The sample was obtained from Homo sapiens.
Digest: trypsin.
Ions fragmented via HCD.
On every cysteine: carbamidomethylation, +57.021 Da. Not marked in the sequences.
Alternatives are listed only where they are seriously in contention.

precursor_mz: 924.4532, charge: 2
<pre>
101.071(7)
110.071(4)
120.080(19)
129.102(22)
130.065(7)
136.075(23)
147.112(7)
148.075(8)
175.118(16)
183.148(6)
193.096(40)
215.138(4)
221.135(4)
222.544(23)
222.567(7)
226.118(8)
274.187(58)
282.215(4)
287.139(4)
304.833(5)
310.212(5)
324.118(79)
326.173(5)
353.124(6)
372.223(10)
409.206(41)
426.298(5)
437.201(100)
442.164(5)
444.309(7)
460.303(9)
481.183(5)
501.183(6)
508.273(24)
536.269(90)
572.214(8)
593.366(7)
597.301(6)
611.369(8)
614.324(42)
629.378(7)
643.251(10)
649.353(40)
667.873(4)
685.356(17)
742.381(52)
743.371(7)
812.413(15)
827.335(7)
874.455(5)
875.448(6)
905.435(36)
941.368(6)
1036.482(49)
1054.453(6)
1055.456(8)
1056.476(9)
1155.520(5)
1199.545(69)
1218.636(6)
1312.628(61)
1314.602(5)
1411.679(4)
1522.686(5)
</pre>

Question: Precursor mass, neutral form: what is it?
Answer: 1846.892 Da, which is the difference m/z − 1.00728 multiplied by 2.

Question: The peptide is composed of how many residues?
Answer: The peptide has 16 residues.

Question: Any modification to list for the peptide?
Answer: Yes. The peptide carries the following: cyclisation to pyroglutamate on the N-terminus.

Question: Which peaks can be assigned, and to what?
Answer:
  175.118 y1+
  274.187 y2+
  614.324 y5+
  685.356 y6+
  742.381 y7+
  905.435 y8+
  1036.482 y9+
  1199.545 y10+
  1312.628 y11+
  1411.679 y12+
  324.118 b3+
  437.201 b4+
  536.269 b5+
  649.353 b6+
  812.413 b7+
  597.301 y5-NH3+
  1314.602 b12-NH3+
  409.206 a4+
  508.273 a5+
  226.118 internal PQ
  310.212 internal PLV
  101.071 imm(Q)
  136.075 imm(Y)

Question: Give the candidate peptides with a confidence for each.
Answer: [Gln->pyro-Glu]-QDPLVLYMYGAPQDVR [0.99]

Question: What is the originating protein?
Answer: FYVE, RhoGEF and PH domain-containing protein 4 (FGD4, Q96M96), residues 669 to 684.

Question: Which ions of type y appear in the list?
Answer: y1, y2, y5, y6, y7, y8, y9, y10, y11 and y12.

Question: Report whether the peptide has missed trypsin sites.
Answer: Missed cleavages: none.